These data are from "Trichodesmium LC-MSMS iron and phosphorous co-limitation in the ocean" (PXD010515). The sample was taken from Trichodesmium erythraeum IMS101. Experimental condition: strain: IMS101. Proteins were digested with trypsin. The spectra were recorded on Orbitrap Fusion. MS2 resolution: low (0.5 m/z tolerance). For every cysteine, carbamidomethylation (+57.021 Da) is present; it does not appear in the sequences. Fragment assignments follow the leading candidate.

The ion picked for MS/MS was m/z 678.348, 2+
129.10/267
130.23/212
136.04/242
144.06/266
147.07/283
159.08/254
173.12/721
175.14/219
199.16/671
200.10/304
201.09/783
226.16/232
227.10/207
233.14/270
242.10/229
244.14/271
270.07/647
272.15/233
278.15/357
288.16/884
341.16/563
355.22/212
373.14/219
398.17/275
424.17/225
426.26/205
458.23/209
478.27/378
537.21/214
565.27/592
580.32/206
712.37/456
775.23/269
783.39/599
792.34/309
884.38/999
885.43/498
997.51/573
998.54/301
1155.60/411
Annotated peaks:
| m/z | ion |
|---|---|
| 147.07 | y(1) +K |
| 278.15 | y(2) +M |
| 478.27 | y(4) +SI |
| 565.27 | y(5) +S |
| 712.37 | y(6) +F |
| 783.39 | y(7) +A |
| 884.38 | y(8) +T |
| 997.51 | y(9) +L |
| 1155.60 | y(11) +SA |
| 201.09 | b(2) +AE |
| 288.16 | b(3) +S |
| 129.10 | y(1)-18 |
| 373.14 | y(3)-18 |
| 270.07 | b(3)-18 |
| 341.16 | b(4)-18 |
| 173.12 | a(2) |
| 885.43 | y(8) iso1 |
| 998.54 | y(9) iso1 |
Proposed peptide: AESALTAFSSIMK
Estimated probability: 0.99
PTMs: none | Calculated monoisotopic mass: 1354.6803 Da | Matched intensity: 62% | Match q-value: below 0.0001 | Order not shown by the fragments: A1-E2, S10-I11